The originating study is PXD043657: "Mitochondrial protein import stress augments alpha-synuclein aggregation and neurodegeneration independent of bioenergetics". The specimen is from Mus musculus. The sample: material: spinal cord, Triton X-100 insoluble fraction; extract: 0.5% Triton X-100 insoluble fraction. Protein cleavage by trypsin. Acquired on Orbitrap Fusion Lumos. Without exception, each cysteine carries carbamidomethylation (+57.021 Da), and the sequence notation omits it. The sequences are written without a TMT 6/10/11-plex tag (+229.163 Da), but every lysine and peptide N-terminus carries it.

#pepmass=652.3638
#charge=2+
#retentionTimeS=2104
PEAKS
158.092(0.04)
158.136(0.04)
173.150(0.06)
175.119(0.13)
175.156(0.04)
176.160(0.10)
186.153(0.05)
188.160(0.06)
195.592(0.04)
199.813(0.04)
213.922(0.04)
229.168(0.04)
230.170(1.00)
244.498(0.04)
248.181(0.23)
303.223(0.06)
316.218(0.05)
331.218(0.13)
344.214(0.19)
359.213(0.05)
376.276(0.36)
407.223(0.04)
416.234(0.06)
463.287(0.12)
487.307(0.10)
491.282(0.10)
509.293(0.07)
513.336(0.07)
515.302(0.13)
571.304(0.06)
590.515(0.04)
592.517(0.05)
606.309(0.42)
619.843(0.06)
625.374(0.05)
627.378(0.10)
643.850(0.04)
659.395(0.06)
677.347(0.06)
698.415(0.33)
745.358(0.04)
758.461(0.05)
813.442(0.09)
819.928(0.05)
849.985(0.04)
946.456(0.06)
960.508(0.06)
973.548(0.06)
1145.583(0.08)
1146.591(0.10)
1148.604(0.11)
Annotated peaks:
376.276	y1+
513.336	y2+
627.378	y4+
698.415	y5+
813.442	y6+
407.223	y6++
960.508	y7+
344.214	b1+
491.282	b2+
606.309	b3+
677.347	b4+
316.218	a1+
463.287	a2+
643.850	precursor-NH3++
230.170	intact tag
Shortlist:
  NFN[+0.9840]AGGHK | 99%
Mods: deamidation on N3; Formula: C52[13C]8H92N14[15N]2O16; Monoisotopic mass: 1302.7086 Da; Precursor mass error: +3.4 ppm; Matched intensity: 55%; Cleavages seen: 6 of 7; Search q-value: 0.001; Precursor neutral mass: 1302.713 Da